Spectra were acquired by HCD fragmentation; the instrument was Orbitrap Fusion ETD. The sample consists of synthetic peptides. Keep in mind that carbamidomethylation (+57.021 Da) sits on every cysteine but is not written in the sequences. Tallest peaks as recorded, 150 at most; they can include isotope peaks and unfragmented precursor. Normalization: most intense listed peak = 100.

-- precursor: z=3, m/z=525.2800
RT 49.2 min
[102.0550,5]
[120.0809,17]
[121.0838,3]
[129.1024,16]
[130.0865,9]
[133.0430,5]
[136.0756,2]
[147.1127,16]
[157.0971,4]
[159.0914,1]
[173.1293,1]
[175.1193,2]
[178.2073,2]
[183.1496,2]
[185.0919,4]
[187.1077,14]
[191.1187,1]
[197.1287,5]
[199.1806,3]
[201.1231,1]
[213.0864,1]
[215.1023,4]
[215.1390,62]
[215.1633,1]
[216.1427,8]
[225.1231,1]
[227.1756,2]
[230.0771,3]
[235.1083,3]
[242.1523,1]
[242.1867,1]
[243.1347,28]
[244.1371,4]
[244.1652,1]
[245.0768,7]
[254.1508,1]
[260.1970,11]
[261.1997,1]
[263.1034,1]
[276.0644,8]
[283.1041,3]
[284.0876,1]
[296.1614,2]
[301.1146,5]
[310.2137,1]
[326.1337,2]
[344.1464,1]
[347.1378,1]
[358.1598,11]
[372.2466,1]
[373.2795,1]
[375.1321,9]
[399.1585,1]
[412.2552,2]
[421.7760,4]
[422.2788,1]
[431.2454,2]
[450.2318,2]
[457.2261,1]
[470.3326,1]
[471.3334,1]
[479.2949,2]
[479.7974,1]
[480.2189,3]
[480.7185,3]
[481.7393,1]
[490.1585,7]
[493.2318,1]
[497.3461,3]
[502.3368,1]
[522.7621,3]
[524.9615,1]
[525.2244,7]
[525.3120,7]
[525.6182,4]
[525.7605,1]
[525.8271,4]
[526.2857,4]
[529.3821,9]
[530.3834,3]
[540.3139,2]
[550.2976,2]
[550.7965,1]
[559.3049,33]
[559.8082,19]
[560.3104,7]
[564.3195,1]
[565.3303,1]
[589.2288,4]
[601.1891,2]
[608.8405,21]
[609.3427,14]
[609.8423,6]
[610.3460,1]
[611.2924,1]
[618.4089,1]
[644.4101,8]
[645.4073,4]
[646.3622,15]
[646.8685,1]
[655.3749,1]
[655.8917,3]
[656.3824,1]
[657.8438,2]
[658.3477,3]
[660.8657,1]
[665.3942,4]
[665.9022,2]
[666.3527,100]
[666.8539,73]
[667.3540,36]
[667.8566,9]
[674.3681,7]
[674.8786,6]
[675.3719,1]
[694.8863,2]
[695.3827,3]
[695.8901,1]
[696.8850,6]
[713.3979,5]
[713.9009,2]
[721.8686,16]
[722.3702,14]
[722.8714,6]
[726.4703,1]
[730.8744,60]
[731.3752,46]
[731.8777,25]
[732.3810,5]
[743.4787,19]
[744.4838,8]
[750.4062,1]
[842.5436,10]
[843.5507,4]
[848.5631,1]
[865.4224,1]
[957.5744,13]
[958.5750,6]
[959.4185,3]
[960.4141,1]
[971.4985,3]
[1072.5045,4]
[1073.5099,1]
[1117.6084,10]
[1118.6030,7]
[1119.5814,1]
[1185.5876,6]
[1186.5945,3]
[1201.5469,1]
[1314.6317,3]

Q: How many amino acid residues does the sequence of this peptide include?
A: A total of 13 residues.

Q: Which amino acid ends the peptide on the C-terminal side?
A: The residue is lysine (K).

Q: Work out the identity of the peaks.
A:
y1: 147.1127
y2: 260.1970
y3: 373.2795
y4: 529.3821
y5: 644.4101
y6: 743.4787
y6++: 372.2466
y7: 842.5436
y7++: 421.7760
y8: 957.5744
y8++: 479.2949
y9: 1117.6084
y9++: 559.3049
y10++: 608.8405
b2: 245.0768
b3: 358.1598
b4: 457.2261
b10: 1201.5469
b11: 1314.6317
y1-H2O: 129.1024
y1-NH3: 130.0865
y2-H2O: 242.1867
y9-H2O++: 550.2976
y11-H2O++: 656.3824
a1: 102.0550
internal VCD: 375.1321
imm C(cam): 133.0430
y2 13C: 261.1997
y7++ 13C: 422.2788
y8++ 13C: 479.7974
y4 13C: 530.3834
y9-H2O++ 13C: 550.7965
y9++ 13C: 559.8082
y9++ 13C2: 560.3104
y10++ 13C: 609.3427
y10++ 13C2: 609.8423
y10++ 13C3: 610.3460
y5 13C: 645.4073
y6 13C: 744.4838
y7 13C: 843.5507
y8 13C: 958.5750
y9 13C: 1118.6030

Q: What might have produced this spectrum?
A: EDLVCDVVDRILK (confidence 0.99)

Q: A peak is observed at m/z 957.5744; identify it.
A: At m/z 957.5744: y8, corresponding to the last 8 residues (DVVDRILK), charge 1+.

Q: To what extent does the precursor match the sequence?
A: Compared with the calculated m/z (525.2800), the error amounts to 0.0 ppm.

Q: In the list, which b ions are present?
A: b2, b3, b4, b10 and b11.

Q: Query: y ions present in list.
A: y1, y2, y3, y4, y5, y6, y7, y8, y9 and y10.